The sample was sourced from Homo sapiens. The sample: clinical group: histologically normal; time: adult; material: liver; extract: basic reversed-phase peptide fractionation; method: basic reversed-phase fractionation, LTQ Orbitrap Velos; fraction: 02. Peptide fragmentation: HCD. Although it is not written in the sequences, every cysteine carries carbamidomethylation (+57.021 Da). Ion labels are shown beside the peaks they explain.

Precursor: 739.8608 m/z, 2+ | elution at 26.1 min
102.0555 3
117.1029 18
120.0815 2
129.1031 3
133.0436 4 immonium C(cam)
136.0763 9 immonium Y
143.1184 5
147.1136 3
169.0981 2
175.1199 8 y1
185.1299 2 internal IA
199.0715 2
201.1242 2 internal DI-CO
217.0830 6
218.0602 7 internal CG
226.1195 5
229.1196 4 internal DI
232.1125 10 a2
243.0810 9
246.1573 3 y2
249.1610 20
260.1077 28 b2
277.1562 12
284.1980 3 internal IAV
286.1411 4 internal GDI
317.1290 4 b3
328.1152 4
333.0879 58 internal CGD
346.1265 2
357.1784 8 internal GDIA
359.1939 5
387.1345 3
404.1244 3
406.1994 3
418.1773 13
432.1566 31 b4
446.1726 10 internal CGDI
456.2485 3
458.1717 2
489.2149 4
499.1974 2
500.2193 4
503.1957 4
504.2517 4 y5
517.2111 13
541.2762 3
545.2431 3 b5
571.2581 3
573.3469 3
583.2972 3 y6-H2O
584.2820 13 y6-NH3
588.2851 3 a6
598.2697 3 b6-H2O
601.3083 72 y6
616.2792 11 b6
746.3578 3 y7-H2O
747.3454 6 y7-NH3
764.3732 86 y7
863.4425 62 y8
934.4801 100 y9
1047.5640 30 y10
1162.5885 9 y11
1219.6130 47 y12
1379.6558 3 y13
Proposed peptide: VCGDIAVYPSGNAR (prob. 0.99)
Mods: only the fixed ones
Mass error: +5.9 ppm
Order not shown by the fragments: S10-N12